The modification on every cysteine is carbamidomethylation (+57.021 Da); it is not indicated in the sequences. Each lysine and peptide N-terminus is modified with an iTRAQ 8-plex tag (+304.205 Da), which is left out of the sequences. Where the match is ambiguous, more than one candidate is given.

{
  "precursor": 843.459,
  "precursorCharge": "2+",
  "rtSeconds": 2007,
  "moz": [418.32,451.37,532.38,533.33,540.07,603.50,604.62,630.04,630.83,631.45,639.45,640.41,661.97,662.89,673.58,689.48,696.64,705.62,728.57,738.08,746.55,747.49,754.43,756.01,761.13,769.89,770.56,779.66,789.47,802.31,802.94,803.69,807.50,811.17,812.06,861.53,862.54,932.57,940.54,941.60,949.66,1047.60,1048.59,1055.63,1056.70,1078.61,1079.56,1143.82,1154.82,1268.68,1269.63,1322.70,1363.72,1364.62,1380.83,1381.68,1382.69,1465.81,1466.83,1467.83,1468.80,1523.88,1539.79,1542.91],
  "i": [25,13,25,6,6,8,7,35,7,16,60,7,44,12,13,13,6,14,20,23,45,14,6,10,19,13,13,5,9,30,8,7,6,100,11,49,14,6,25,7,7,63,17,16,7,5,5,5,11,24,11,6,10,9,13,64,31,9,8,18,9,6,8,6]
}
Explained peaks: 418.32 (b1); 451.37 (y1); 532.38 (b2); 533.33 (b2 isotope); 603.50 (a3); 631.45 (b3); 639.45 (y3); 640.41 (y3 isotope); 728.57 (b4-18); 746.55 (b4); 747.49 (b4 isotope); 754.43 (y4); 807.50 (y5-18); 861.53 (b5); 862.54 (b5 isotope); 932.57 (b6); 940.54 (y6); 941.60 (y6 isotope); 1047.60 (b7); 1048.59 (b7 isotope); 1055.63 (y7); 1056.70 (y7 isotope); 1268.68 (y9); 1269.63 (y9 isotope)
Putative peptide: LNVDDADSTK
Confidence in the match: 99%
Chemical formula: C57[13C]14H120N18[15N]2O26
Explained intensity: 43%
Order taken from the database: S8-T9

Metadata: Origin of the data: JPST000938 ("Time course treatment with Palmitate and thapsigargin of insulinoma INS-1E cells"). The biological material was derived from Rattus rattus. Experimental condition: material: INS-1E insulinoma cells; strain: INS-1E. Digested with trypsin. Mass spectrometer LTQ Orbitrap Velos, fragmentation CID. Low-resolution MS/MS; allow 0.5 m/z on fragment masses.